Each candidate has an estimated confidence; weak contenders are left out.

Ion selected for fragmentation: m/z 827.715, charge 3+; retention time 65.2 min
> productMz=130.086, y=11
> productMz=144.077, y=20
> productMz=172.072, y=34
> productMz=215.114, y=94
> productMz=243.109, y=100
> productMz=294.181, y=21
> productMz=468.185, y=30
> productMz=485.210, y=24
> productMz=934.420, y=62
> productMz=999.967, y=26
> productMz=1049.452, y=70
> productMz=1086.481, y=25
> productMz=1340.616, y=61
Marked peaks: 294.18 [y2 +FK], 934.42 [y7], 1049.45 [y8 +D], 1340.62 [y10 +YK], 172.07 [b1 +[+57.0215]-N], 243.11 [b2 +A], 485.21 [b4 +NQ], 130.09 [y1-NH3], 468.19 [b4-NH3], 144.08 [a1], 215.11 [a2]
Shortlist:
1. [+57.0215]-NANQIQSDNVYKDEYNSFFK (35%)
Observed mass: 2480.123 Da

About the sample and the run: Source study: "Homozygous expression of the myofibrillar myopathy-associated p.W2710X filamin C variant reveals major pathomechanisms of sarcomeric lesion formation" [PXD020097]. Species of origin: Mus musculus. Sample conditions: material: soleus muscle fiber sarcoplasm, laser-microdissected; extract: tryptic digest. The peptides come from proteins digested with trypsin. Mass spectrometer: Q Exactive.